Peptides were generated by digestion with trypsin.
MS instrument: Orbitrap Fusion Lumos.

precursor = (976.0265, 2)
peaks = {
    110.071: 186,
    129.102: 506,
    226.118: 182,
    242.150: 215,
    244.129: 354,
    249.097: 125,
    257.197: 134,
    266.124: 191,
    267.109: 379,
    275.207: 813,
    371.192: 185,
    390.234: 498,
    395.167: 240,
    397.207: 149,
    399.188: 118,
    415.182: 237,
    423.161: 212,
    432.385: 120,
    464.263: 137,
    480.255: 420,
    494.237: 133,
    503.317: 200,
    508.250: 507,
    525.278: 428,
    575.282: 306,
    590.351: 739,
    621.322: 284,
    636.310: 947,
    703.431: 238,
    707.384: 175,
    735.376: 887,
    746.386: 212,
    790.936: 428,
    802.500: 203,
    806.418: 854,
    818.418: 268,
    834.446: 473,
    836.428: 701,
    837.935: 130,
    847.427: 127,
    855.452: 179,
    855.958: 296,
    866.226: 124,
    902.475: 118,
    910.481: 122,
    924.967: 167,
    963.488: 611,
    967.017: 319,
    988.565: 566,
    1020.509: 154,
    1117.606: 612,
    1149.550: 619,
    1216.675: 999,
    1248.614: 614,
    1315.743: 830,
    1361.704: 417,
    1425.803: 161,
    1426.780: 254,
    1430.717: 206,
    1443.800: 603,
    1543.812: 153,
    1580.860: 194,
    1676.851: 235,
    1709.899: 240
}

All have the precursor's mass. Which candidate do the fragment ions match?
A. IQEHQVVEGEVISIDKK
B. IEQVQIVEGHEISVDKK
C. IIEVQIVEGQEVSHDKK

Chosen: A (IQEHQVVEGEVISIDKK). The matched b and y ions number 28 for A, 6 for B and 3 for C.

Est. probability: 99%
Peak identities: 110.071 [imm(H)], 129.102 [y1-H2O], 242.150 [b2], 244.129 [DK internal], 249.097 [EH-H2O internal], 257.197 [y2-H2O], 266.124 [HQ internal], 267.109 [EH internal], 275.207 [y2], 371.192 [b3], 390.234 [y3], 395.167 [QEH internal], 415.182 [VEGE internal], 464.263 [HQVV internal], 480.255 [a4], 494.237 [EHQV internal], 503.317 [y4], 508.250 [b4], 575.282 [b10^2], 590.351 [y5], 636.310 [b5], 703.431 [y6], 707.384 [a6], 735.376 [b6], 790.936 [y14^2], 802.500 [y7], 834.446 [b7], 855.452 [y15^2], 855.958 [y15^2 isotope], 910.481 [y16-H2O^2], 963.488 [b8], 967.017 [precursor-H2O^2], 988.565 [y9], 1020.509 [b9], 1117.606 [y10], 1149.550 [b10], 1216.675 [y11], 1248.614 [b11], 1315.743 [y12], 1361.704 [b12], 1425.803 [y13-H2O], 1426.780 [y13-NH3], 1430.717 [b13-H2O], 1443.800 [y13], 1543.812 [b14-H2O], 1580.860 [y14], 1676.851 [b15], 1709.899 [y15]